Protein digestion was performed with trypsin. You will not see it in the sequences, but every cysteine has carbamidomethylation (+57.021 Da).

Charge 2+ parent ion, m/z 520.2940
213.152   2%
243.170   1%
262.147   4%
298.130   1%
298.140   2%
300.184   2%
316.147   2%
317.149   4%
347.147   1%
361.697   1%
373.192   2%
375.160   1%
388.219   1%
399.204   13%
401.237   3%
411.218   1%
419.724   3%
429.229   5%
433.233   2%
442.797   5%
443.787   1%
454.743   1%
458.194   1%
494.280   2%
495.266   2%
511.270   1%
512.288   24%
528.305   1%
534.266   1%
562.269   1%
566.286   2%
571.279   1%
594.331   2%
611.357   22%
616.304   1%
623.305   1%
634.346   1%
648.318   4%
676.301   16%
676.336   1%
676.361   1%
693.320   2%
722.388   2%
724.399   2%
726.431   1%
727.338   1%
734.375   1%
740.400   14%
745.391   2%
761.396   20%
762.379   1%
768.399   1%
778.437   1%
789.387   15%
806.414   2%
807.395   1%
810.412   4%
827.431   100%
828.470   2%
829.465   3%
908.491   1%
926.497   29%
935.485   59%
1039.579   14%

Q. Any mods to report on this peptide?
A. No, nothing to report.

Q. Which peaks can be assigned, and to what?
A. [(262.147, "y2"), (399.204, "y3"), (512.288, "y4"), (611.357, "y5"), (740.400, "y6"), (827.431, "y7"), (926.497, "y8"), (300.184, "b3"), (429.229, "b4"), (528.305, "b5"), (778.437, "b7"), (433.233, "b8(2+)"), (494.280, "y4-H2O"), (495.266, "y4-NH3"), (594.331, "y5-NH3"), (722.388, "y6-H2O"), (361.697, "y6-H2O(2+)"), (810.412, "y7-NH3"), (908.491, "y8-H2O"), (454.743, "y8-H2O(2+)"), (411.218, "b4-H2O"), (401.237, "a4"), (1039.579, "parent"), (316.147, "int VSE")]

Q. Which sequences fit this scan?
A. IVSEVLHSR
Probability correct: 99%